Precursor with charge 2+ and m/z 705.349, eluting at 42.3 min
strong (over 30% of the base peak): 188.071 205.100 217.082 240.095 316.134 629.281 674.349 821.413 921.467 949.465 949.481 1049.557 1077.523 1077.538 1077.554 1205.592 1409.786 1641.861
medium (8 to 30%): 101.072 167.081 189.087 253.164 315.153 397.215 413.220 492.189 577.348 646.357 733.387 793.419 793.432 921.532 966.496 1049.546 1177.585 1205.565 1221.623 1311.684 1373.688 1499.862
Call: SEIRTSFQQQW
Confidence: 0.99
Next best: none found
PTMs: none
Molecular formula: C62H92N18O20
Intensity explained: 40%
Cleavages seen: 6 of 10
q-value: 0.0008
Source protein: Retroelement silencing factor 1 (RESF1, Q9HCM1)
Precursor neutral mass: 1408.683 Da
Marked peaks: [(205.10, "y1 +W"), (217.08, "b2 +SE"), (674.35, "b6"), (821.41, "b7 +F"), (949.48, "b8 +Q"), (1077.54, "b9 +Q"), (1205.59, "b10 +Q"), (316.13, "y2-NH3"), (189.09, "a2"), (646.36, "a6"), (793.42, "a7"), (1049.55, "a9"), (101.07, "imm Q")]

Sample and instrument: The analysed material came from Homo sapiens. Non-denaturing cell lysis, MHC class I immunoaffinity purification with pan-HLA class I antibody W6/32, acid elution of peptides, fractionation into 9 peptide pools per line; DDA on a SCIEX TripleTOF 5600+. Experimental condition: strain: LCL 721.220; material: B-lymphoblast cell line; genotype: HLA-B*44:02 with tapasin; extract: MHC class I immunoaffinity purified peptides, acid eluted; fraction: 7. Prep note: protease digestion skipped. The spectra were recorded on TripleTOF 5600.